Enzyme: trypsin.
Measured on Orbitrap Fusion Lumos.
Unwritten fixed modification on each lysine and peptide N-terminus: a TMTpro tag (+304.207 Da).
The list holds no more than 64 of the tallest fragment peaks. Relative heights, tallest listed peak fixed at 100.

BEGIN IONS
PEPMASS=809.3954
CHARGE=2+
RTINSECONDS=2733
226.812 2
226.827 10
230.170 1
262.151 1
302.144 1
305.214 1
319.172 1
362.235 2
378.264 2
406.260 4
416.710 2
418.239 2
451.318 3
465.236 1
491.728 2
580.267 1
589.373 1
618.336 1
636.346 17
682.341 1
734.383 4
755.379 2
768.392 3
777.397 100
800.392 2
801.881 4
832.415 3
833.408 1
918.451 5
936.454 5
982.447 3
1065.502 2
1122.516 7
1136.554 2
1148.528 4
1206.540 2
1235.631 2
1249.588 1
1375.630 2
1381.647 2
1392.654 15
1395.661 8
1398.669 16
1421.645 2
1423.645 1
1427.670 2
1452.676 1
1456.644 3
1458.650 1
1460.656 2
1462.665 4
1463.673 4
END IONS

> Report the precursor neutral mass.
(m/z − 1.00728) × 2 = 1616.776 Da.

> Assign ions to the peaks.
y2 +SR = 262.151; y3 +G = 319.172; y4 +V = 418.239; y6 +FA = 636.346; y9 +AND = 936.454; y10 +E = 1065.502; b1 +T = 406.260; b3 +M[+15.9949]E = 682.341; b6 +AND = 982.447; y3-NH3 = 302.144; y6-H2O = 618.336; y9-H2O = 918.451; y11-CH4SO = 1148.528; b8-CH4SO = 1136.554; a1 = 378.264; p-CH4SO++ = 777.397; p-H2O++ = 800.392; whole tag = 305.214

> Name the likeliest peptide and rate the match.
TM[+15.9949]EANDFAVGSR, probability 99%

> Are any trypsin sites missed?
There are none.

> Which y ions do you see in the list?
y2, y3, y4, y6, y9 and y10.